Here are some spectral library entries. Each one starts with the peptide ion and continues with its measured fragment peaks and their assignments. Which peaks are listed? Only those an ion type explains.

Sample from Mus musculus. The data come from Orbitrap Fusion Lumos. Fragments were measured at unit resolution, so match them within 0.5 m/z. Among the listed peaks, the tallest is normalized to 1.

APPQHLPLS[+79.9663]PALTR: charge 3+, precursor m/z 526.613
141.2;1.000 "a2"
169.1;0.640 "b2"
175.1;0.491 "y1"
195.1;0.267 "y3++"
266.2;0.381 "b3"
276.1;0.342 "y2"
389.2;0.285 "y3"
460.3;0.736 "y4"
470.6;0.554 "y12+++ or y13-H3PO4+++"
557.3;0.976 "y5"
558.4;0.394 "y5 13C"
626.3;0.284 "y6-H3PO4 or b6-H2O"
739.4;0.271 "y7-H3PO4"
Probability correct: 0.99

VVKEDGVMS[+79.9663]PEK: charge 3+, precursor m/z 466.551
129.1;1.000 "y1-H2O"
147.1;0.478 "y1"
171.1;0.443 "a2"
199.1;0.225 "b2"
258.1;0.205 "y2-H2O"
276.3;0.202 "y2"
286.2;0.204 "b5++"
373.2;0.455 "y3"
438.3;0.261 "b4-H2O"
573.3;0.524 "y5-H3PO4"
729.3;0.199 "y7-H3PO4"
973.5;0.276 "y9-H3PO4"
Probability correct: 0.99

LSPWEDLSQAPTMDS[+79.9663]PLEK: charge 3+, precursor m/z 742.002
129.1;0.267 "y1-H2O"
147.1;0.419 "y1"
173.2;0.335 "a2"
183.1;0.346 "b2-H2O"
201.1;0.536 "b2"
258.1;0.248 "y2-H2O"
276.3;0.295 "y2"
280.1;0.293 "b3-H2O"
486.3;1.000 "y4"
549.5;0.534 "y9++"
555.3;0.459 "y5-H3PO4 or b10-H2O++"
613.3;0.357 "b5"
653.3;0.256 "y5"
670.4;0.484 "y6-H3PO4"
710.3;0.463 "b6-H2O"
728.4;0.330 "b6"
801.4;0.373 "y7-H3PO4"
899.3;0.269 "y7"
902.5;0.480 "y8-H3PO4"
903.5;0.271 "y8-H3PO4 13C"
1000.5;0.951 "y8"
1001.4;0.387 "y8 13C"
1097.4;0.328 "y9"
1098.5;0.263 "y9 13C"
Probability correct: 0.99